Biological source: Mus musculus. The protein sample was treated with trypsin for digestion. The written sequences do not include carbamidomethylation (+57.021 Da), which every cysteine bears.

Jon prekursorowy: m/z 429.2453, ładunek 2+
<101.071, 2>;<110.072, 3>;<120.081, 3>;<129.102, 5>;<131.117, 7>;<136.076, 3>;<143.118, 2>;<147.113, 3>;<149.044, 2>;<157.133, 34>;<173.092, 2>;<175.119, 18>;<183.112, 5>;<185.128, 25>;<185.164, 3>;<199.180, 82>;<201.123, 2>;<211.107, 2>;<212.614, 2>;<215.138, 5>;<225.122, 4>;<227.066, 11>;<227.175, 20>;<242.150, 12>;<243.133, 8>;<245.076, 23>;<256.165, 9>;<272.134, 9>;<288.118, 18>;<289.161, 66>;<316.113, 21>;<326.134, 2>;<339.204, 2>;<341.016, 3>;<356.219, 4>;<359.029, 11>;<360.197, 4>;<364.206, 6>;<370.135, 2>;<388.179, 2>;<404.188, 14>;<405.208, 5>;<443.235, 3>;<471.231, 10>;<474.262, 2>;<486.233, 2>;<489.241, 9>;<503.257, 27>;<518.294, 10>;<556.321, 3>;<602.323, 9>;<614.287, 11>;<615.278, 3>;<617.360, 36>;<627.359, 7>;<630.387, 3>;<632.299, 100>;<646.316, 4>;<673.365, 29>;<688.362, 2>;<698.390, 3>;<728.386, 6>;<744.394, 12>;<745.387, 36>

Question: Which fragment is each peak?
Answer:
175.119  y1+
289.161  y3+
360.197  y4+
489.241  y5+
602.323  y6+
673.365  y7+
744.394  y8+
185.128  b2+
256.165  b3+
272.134  y3-NH3+
471.231  y5-H2O+
157.133  a2+

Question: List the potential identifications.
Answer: LAALT(+27.99)AGGR
How sure: very likely
Close rivals: none found

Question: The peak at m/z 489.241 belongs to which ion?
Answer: That peak, m/z 489.241, is y5+: the last 5 residues (TAGGR), charge 1+.

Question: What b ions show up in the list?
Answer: b2 and b3.

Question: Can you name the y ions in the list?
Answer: y1, y3, y4, y5, y6, y7 and y8.

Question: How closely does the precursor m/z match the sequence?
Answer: The expected m/z is 429.2456, making the error -0.7 ppm.